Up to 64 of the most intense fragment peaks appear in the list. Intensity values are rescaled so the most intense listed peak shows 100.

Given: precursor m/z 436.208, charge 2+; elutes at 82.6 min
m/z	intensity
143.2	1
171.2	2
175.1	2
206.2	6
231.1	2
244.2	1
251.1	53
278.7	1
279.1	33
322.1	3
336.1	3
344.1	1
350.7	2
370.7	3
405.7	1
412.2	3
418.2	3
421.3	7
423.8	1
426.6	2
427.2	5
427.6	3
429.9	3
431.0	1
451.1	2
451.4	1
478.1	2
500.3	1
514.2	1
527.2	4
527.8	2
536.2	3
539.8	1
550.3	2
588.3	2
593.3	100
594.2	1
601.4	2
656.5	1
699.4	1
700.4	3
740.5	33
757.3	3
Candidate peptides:
- MFGDVFR, 0.99
Mods: none
Elemental formula: C40H58N10O10S
Matched intensity: 80%
Backbone bonds with an ion: 6 of 6
Marked peaks:
  175.1 y1 +R
  322.1 y2 +F
  421.3 y3 +V
  536.2 y4 +D
  593.3 y5 +G
  740.5 y6 +F
  370.7 y6(2+)
  279.1 b2 +MF
  336.1 b3 +G
  451.1 b4 +D
  251.1 a2
  427.2 parent-H2O(2+)
  594.2 y5 13C

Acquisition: Organism of origin: Prymnesium parvum. Recorded for this sample: strain: 12B1; material: lyophilized cell pellet; extract: tryptic peptides (urea/SDS lysate). Enzymatic digestion was performed using trypsin. Mass spectrometer Orbitrap Fusion, fragmentation CID. Fragment m/z values are accurate only to about 0.5.